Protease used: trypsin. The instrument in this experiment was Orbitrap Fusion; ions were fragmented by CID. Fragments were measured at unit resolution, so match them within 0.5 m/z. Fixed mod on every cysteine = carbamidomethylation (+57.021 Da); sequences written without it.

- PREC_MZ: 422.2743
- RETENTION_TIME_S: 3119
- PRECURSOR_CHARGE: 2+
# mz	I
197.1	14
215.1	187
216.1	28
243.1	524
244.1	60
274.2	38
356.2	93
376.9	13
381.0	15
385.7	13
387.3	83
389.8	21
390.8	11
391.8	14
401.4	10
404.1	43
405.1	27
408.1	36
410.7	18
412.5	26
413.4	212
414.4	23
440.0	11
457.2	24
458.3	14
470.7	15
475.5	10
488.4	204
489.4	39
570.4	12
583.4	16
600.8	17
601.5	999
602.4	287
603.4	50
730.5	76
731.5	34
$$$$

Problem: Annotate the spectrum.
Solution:
| m/z | ion |
|---|---|
| 274.2 | y2+ +VR |
| 387.3 | y3+ +L |
| 488.4 | y4+ +T |
| 601.5 | y5+ +L |
| 730.5 | y6+ +E |
| 243.1 | b2+ +IE |
| 356.2 | b3+ +L |
| 457.2 | b4+ +T |
| 215.1 | a2+ |
| 413.4 | precursor-H2O++ |
| 489.4 | y4+ iso1 |
| 602.4 | y5+ iso1 |
| 731.5 | y6+ iso1 |

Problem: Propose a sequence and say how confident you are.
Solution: IELTLVR - high